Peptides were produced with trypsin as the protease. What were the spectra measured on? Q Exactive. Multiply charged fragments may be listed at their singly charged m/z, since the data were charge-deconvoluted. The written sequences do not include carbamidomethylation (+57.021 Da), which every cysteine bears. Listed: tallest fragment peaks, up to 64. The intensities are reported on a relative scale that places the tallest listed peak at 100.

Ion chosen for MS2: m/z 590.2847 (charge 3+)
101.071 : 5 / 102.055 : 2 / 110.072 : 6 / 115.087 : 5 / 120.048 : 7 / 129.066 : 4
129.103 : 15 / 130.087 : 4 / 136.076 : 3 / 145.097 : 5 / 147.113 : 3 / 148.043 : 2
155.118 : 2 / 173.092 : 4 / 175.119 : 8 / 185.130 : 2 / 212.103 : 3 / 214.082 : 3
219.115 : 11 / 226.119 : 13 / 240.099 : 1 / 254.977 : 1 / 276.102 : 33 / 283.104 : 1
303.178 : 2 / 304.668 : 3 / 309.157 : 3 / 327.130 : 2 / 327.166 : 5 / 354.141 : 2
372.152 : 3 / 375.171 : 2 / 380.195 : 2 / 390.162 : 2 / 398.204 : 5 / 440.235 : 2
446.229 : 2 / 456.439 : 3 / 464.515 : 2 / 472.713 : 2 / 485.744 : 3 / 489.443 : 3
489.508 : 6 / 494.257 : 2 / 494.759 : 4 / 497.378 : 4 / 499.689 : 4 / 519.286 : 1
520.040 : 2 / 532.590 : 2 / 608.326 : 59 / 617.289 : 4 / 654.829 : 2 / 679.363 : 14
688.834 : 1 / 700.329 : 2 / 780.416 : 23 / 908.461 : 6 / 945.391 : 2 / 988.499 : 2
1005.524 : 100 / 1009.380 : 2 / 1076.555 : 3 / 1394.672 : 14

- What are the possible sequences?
  GAM[Oxidation]VSGSSAPQTAPAHQR
Confidence: 0.99
Alternatives: none

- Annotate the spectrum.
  {"a2+": 101.071, "H immonium": 110.072, "b2+": 129.066, "internal TA-CO": 145.097, "internal TA": 173.092, "y1+": 175.119, "b3-CH4SO+": 212.103, "internal PQ": 226.119, "b3+": 276.102, "y2+": 303.178, "y5++": 304.668, "internal PQT-H2O": 309.157, "internal PQT": 327.166, "b4+": 375.171, "b5-CH4SO+": 398.204, "y3+": 440.235, "y8-NH3++": 446.229, "y9-NH3++": 494.759, "y5+": 608.326, "y6+": 679.363, "y14-H2O++": 688.834, "b9-CH4SO+": 700.329, "y7+": 780.416, "y8+": 908.461, "y9-NH3+": 988.499, "y9+": 1005.524, "y10+": 1076.555, "y14+": 1394.672}

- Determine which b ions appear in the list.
  b2, b3 and b4.

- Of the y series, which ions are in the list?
  y1, y2, y3, y5, y6, y7, y8, y9, y10 and y14.